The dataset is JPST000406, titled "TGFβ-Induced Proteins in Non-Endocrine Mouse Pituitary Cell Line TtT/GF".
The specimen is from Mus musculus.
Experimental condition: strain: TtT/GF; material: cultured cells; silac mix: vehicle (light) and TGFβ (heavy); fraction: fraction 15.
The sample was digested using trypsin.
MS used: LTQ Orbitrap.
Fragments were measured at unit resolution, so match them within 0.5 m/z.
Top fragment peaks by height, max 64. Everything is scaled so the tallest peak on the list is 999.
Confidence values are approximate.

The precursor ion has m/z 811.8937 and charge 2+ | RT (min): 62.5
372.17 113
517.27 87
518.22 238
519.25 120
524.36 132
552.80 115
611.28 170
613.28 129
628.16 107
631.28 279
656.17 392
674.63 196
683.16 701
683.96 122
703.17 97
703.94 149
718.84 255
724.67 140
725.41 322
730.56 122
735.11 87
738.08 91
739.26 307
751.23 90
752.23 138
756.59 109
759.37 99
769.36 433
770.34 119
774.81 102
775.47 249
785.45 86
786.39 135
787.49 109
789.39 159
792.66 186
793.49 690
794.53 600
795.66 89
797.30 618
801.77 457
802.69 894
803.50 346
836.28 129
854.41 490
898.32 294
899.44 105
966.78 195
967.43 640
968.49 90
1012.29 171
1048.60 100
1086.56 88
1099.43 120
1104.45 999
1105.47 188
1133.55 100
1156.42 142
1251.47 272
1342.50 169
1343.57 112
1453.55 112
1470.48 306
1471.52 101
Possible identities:
#1 WANFHLENSGWQK[+6.0201] (prob. 99%)
Mods: a heavy SILAC label on K13; Elemental formula: C69[13C]6H101N21O20; Mass error: -0.3 ppm; Matched intensity: 56%; Bond coverage: 12 of 12; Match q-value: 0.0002; Protein's organism: Mus musculus; Measured neutral mass: 1621.773 Da
Marked peaks: b3 372.17, y4 524.36, y9^2+ 552.80, y5 611.28, a5 628.16, b5 656.17, y11^2+ 683.16, y12^2+ 718.84, y6 725.41, b6-18 751.23, b6-17 752.23, b6 769.36, b6 iso1 770.34, prec-18^2+ 802.69, y7-18 836.28, y7 854.41, b7 898.32, b7 iso1 899.44, y8 967.43, y8 iso1 968.49, b8 1012.29, b9 1099.43, y9 1104.45, y9 iso1 1105.47, b10 1156.42, y10 1251.47, b11 1342.50, b11 iso1 1343.57, b12-17 1453.55, b12 1470.48, b12 iso1 1471.52